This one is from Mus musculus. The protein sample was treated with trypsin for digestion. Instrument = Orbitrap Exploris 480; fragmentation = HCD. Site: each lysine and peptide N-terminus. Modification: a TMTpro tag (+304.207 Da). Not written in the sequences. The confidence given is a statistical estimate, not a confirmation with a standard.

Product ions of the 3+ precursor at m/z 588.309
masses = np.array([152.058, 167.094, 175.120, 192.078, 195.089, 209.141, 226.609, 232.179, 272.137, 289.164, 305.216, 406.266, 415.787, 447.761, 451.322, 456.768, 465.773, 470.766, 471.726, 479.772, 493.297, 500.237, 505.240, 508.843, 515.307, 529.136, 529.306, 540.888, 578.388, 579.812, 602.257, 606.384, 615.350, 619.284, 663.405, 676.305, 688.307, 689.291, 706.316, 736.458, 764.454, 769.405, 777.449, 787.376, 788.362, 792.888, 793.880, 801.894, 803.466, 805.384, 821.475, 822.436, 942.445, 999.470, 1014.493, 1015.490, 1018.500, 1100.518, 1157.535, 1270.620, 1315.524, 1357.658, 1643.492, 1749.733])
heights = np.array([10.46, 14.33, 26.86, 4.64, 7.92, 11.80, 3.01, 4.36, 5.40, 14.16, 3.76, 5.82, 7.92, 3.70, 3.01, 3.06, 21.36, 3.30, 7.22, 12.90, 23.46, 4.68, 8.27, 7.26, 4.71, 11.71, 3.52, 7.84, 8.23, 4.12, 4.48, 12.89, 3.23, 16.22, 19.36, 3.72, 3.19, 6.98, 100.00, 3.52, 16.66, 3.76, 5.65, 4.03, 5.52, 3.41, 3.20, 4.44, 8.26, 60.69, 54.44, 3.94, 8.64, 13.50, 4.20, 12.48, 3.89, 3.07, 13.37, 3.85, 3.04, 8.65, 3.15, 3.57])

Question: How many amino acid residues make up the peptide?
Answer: The peptide is 14 residues long.

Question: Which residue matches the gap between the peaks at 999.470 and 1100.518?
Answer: Peak-to-peak difference 101.048; matches threonine (T), residue mass 101.048.

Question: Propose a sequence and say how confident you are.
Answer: TSLGTGHVSNSENR
Probability: 0.99

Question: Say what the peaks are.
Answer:
* 167.094 = internal GH-CO
* 175.120 = y1+
* 195.089 = internal GH
* 272.137 = y2-NH3+
* 289.164 = y2+
* 305.216 = intact tag
* 406.266 = b1+
* 470.766 = b7-H2O++
* 471.726 = y8++
* 479.772 = b7++
* 493.297 = b2+
* 500.237 = y9++
* 505.240 = y4+
* 529.306 = b8++
* 578.388 = a3+
* 602.257 = y5-NH3+
* 606.384 = b3+
* 619.284 = y5+
* 663.405 = b4+
* 688.307 = y6-H2O+
* 689.291 = y6-NH3+
* 706.316 = y6+
* 736.458 = a5+
* 764.454 = b5+
* 787.376 = y7-H2O+
* 788.362 = y7-NH3+
* 803.466 = b6-H2O+
* 805.384 = y7+
* 821.475 = b6+
* 942.445 = y8+
* 999.470 = y9+
* 1100.518 = y10+
* 1157.535 = y11+
* 1270.620 = y12+
* 1357.658 = y13+

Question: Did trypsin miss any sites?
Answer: No.

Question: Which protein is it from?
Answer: Junctional cadherin 5-associated protein (Jcad, Q5DTX6), residues 59 to 72.

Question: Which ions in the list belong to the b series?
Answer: b1, b2, b3, b4, b5, b6, b7 and b8.

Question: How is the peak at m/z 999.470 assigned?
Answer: For m/z 999.470, the assignment is y9+: the last 9 residues (GHVSNSENR), charge 1+.